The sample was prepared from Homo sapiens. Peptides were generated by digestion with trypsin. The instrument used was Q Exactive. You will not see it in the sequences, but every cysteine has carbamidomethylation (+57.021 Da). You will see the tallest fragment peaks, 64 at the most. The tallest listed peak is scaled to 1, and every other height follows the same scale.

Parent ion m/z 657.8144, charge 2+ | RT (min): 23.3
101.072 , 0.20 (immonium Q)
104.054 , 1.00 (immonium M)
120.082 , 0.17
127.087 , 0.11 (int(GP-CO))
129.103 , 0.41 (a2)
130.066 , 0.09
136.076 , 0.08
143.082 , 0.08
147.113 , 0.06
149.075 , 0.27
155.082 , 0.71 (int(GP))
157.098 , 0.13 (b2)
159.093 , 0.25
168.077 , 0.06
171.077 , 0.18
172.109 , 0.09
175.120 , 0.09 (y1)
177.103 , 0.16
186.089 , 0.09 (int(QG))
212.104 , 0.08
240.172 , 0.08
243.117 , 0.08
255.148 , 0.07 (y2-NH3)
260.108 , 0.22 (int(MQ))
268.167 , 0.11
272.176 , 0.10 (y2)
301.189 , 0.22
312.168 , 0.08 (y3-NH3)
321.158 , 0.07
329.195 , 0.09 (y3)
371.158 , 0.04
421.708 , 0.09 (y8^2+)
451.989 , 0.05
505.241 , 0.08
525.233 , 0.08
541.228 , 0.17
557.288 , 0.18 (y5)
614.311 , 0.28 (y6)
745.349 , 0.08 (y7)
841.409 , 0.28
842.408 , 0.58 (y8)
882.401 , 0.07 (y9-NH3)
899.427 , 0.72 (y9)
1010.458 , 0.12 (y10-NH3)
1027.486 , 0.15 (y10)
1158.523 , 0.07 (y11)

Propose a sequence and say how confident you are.
* GVMQGPMGPMGPR | high, 99%

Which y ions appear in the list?
y1, y2, y3, y5, y6, y7, y8, y9, y10 and y11.

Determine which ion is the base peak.
The signal at m/z 104.054 is annotated immonium M: the immonium ion of methionine.

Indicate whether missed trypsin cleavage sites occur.
There are none.